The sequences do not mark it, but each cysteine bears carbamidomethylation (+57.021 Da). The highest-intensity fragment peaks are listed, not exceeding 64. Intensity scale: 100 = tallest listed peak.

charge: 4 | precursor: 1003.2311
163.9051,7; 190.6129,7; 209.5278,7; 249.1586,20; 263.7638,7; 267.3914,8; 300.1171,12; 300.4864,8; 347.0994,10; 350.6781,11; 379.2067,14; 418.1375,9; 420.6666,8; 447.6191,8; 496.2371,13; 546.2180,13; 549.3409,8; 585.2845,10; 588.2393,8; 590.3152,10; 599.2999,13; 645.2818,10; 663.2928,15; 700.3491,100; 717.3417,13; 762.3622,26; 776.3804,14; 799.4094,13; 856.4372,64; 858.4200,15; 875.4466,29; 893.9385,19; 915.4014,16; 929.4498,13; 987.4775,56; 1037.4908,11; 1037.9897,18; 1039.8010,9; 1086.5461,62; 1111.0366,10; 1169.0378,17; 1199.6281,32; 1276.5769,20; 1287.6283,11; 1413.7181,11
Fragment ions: 249.1586 [a2], 300.1171 [int. PDS], 347.0994 [int. CAD], 350.6781 [y6++], 379.2067 [y3], 418.1375 [int. ACAD], 546.2180 [b5-H2O], 585.2845 [y5-H2O], 645.2818 [b6-H2O], 663.2928 [b6], 700.3491 [y6], 762.3622 [b7], 799.4094 [y7], 856.4372 [y8], 858.4200 [y16++], 875.4466 [b8], 893.9385 [y17++], 929.4498 [y18++], 987.4775 [y9], 1037.4908 [y20++], 1037.9897 [y20++ M+1], 1086.5461 [y10], 1199.6281 [y11], 1287.6283 [b12], 1413.7181 [y13]
Possible identities:
1. YLGDDVVLPDSLTATNDFSEAAACADVIVMGVPSHGFR: strong, 90%
PTMs: only the fixed ones; Precursor error: +2.0 ppm; Backbone bonds with an ion: 16 of 37; Source protein: Glycerol-3-phosphate dehydrogenase [NAD(P)+] (gpsA, A0QRJ6); Position in protein: 54-91

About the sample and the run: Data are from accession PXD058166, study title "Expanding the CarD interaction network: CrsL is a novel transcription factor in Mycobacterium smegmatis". Species: Mycolicibacterium smegmatis. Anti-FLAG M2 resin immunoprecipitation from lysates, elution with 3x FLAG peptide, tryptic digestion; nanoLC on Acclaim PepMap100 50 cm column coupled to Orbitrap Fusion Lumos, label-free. Conditions of this sample: material: cells; genotype: ApeB-FLAG; treatment: anhydrotetracycline induction; dose: 10 ng/mL anhydrotetracycline; time: stationary phase (24 h); medium: Middlebrook 7H9 with 0.2% glycerol and 0.05% Tween 80; extract: anti-FLAG immunoprecipitation eluate. The sample was digested using trypsin. The spectra come from Orbitrap Fusion Lumos, and fragmentation was by HCD.